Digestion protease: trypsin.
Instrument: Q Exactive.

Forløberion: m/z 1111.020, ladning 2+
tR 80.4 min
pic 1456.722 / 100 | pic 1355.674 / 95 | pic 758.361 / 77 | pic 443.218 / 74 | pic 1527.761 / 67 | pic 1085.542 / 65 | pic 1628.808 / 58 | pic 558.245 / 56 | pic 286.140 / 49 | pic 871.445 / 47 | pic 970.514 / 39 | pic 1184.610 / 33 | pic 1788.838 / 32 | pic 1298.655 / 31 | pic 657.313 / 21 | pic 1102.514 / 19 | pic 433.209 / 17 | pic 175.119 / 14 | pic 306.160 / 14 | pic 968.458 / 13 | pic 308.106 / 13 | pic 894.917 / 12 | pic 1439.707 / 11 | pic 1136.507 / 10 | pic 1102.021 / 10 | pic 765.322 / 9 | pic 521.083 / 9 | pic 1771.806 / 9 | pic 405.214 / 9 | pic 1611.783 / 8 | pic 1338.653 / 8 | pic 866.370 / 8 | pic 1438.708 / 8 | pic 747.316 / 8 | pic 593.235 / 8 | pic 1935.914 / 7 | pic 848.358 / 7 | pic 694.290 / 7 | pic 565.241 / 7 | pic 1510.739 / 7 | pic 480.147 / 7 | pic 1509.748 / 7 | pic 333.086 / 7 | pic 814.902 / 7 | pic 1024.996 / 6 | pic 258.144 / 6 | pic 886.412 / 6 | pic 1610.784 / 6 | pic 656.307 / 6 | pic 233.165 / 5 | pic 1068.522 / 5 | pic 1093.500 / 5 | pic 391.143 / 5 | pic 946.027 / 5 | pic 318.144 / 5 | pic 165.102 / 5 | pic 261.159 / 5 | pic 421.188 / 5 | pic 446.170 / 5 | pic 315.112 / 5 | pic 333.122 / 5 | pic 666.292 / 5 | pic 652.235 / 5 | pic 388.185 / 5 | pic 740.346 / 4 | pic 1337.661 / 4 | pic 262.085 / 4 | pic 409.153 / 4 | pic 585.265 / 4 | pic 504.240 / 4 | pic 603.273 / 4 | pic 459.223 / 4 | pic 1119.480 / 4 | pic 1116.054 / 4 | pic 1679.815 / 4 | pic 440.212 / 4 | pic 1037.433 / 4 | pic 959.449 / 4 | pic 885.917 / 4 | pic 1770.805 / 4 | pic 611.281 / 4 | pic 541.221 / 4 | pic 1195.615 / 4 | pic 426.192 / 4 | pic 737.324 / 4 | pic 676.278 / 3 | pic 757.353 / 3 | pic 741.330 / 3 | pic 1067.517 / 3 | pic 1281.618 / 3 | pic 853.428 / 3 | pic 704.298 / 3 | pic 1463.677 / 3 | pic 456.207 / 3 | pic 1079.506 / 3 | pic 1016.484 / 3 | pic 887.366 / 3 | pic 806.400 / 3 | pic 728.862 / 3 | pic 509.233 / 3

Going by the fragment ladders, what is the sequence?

The precursor sits at m/z 1111.020 with charge 2+, so the neutral mass is 2220.025 Da.

y ladder from the C-terminus, baseline water + proton = 19.018:
y1 175.119: +156.101 = R
y2 306.160: +131.041 = M
y3 443.218: +137.058 = H
y4 558.245: +115.027 = D
y5 657.313: +99.068 = V
y6 758.361: +101.048 = T
y7 871.445: +113.084 = L/I
y8 970.514: +99.069 = V
y9 1085.542: +115.028 = D
y10 1184.610: +99.068 = V
y11 1298.655: +114.045 = N
y12 1355.674: +57.019 = G
y13 1456.722: +101.048 = T
y14 1527.761: +71.039 = A
y15 1628.808: +101.047 = T
y16 1788.838: +160.030 = C(+57.02)
y17 1935.914: +147.076 = F
From the final y ion to the whole peptide (MH+): 285.12 = a gap (residues unknown)

From a start of one proton (1.007), the b ions read from the N-terminal end:
b(n) 286.140: +285.133 = possibly E + R, or V + W (order not shown)
b(n) 433.209: +147.069 = F
b(n) 593.235: +160.026 = C(+57.02)
b(n) 694.290: +101.055 = T
b(n) 765.322: +71.032 = A
b(n) 866.370: +101.048 = T
b(n) 1037.433: +171.063 = possibly G + N (order not shown)
b(n) 1136.507: +99.074 = V
b(n) 1463.677: +327.170 = a gap (residues unknown)

So far the sequence reads (285.133 Da)FC(+57.02)TATGNVDVLTVDHMR, with masses in place of the unread parts. Mass does not tell L from I, so L stands for either.

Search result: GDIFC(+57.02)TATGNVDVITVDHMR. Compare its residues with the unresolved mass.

The gap of 285.133 is GDI, calculated 285.132.
Calculated mass 2220.030 Da; observed 2220.025 Da.

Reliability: firm, 99%
Labelled peaks: y13 (1456.722), y12 (1355.674), y6 (758.361), y3 (443.218), y14 (1527.761), y9 (1085.542), y15 (1628.808), y4 (558.245), b3 (286.140), y7 (871.445), y8 (970.514), y10 (1184.610), y16 (1788.838), y11 (1298.655), y5 (657.313), precursor-NH3 2+ (1102.514), b4 (433.209), y1 (175.119), y2 (306.160), y17 2+ (968.458), int(FC(+57.02)) (308.106), y16 2+ (894.917), y13-NH3 (1439.707), b11 (1136.507), precursor-H2O 2+ (1102.021), b7 (765.322), y16-NH3 (1771.806), a4 (405.214), y15-NH3 (1611.783), y12-NH3 (1338.653), b8 (866.370), y13-H2O (1438.708), b7-H2O (747.316), b5 (593.235), y17 (1935.914), b8-H2O (848.358), b6 (694.290), a5 (565.241), y14-NH3 (1510.739), y14-H2O (1509.748), y15 2+ (814.902), y18 2+ (1024.996), a3 (258.144), y16-NH3 2+ (886.412), y15-H2O (1610.784), int(IF-CO) (233.165), y9-NH3 (1068.522), int(FC(+57.02)T-H2O) (391.143), int(IF) (261.159), int(IFC(+57.02)) (421.188), int(C(+57.02)TA-H2O) (315.112), int(C(+57.02)TA) (333.122), a6 (666.292), y6-H2O (740.346), y12-H2O (1337.661), int(C(+57.02)T) (262.085), int(FC(+57.02)T) (409.153), b11-NH3 (1119.480), b10 (1037.433), y17-H2O 2+ (959.449), y16-H2O 2+ (885.917), y4-NH3 (541.221), y3-NH3 (426.192), a7 (737.324), b6-H2O (676.278), y6-NH3 (741.330), y11-NH3 (1281.618), y7-H2O (853.428), b14 (1463.677), y18-NH3 2+ (1016.484), y15-NH3 2+ (806.400), y13 2+ (728.862)